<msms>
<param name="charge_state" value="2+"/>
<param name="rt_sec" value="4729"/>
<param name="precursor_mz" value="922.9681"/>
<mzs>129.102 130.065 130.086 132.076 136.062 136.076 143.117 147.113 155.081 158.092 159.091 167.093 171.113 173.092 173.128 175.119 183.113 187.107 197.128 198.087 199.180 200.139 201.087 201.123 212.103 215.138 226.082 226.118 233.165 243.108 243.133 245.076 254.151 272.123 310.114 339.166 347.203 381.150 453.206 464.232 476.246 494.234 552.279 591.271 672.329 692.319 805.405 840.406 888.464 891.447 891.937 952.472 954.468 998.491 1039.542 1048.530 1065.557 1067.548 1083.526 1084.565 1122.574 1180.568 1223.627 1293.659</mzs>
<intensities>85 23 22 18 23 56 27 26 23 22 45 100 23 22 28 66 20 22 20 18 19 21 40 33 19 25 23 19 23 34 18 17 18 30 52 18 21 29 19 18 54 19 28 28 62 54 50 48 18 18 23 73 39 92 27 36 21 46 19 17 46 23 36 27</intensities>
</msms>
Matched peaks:
y1-H2O	129.102
y1-NH3	130.086
y1	147.113
immonium W	159.091
a1	167.093
b2	310.114
b3	381.150
y4	464.232
b4	494.234
y10	1223.627
Potential peptides:
1. H[Carbamidomethyl]DAIQFAWELLTSEK (outside chance)
2. [Carbamidomethyl]-HDAIQFAWELLTSEK (outside chance)
3. HD[Carbamidomethyl]AIQFAWELLTSEK (outside chance)

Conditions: The biological source of the sample is Escherichia coli. The proteins underwent trypsin digestion. Setup: Q Exactive, HCD.